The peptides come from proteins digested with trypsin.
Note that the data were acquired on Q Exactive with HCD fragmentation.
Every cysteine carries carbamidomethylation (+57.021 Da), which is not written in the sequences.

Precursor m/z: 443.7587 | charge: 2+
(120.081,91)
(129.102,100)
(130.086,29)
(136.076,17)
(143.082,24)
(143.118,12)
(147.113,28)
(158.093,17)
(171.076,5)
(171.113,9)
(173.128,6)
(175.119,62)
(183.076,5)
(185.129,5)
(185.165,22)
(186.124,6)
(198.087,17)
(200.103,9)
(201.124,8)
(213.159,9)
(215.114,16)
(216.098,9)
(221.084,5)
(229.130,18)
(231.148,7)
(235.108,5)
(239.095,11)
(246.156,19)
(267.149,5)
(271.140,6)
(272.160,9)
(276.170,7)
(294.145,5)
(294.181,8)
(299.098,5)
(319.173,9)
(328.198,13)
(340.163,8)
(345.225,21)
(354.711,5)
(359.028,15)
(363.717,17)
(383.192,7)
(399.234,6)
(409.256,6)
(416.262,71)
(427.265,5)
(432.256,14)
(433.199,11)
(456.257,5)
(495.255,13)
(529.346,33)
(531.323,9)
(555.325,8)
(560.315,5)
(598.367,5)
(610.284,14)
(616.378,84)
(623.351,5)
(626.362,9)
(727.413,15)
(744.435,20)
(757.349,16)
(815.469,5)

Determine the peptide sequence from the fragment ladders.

With a charge of 2+, the precursor at m/z 443.7587 amounts to 885.503 Da as a neutral molecule.

y ladder as read from the C-terminus, with water plus a proton (19.018) as the base:
y1 175.119: +156.101 = R
y2 246.156: +71.037 = A
y3 345.225: +99.069 = V
y4 416.262: +71.037 = A
y5 529.346: +113.084 = L/I
y6 616.378: +87.032 = S
y7 744.435: +128.057 = Q
y8 815.469: +71.034 = A
How far from the last y ion to MH+? 71.04 = A

The b series goes from the N-terminus, and its starting value is a proton (1.007):
b2 143.082: +142.075 = maybe A + A
b3 271.140: +128.058 = Q

The peptide that matches is AAQSIAVAR, with a calculated mass of 885.503 Da. The steps do not tell L from I, so the letters chosen there are not shown by the ladders.

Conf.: very strong, 99%
Labelled peaks: y6 = 616.38 | y4 = 416.26 | y1 = 175.12 | y5 = 529.35 | b2 = 143.08 | y3 = 345.23 | y7 = 744.44 | y2 = 246.16 | y2-NH3 = 229.13 | y7-H2O^2+ = 363.72 | QS-H2O internal = 198.09 | y1-NH3 = 158.09 | y7-NH3 = 727.41 | y3-NH3 = 328.20 | AV-CO internal = 143.12 | SIA internal = 272.16 | QS internal = 216.10 | AQ internal = 200.10 | AV internal = 171.11 | SI internal = 201.12 | b4-H2O = 340.16 | b3 = 271.14 | y4-NH3 = 399.23 | SI-CO internal = 173.13 | y6-H2O = 598.37 | IA internal = 185.13 | y8 = 815.47 | b7-H2O = 623.35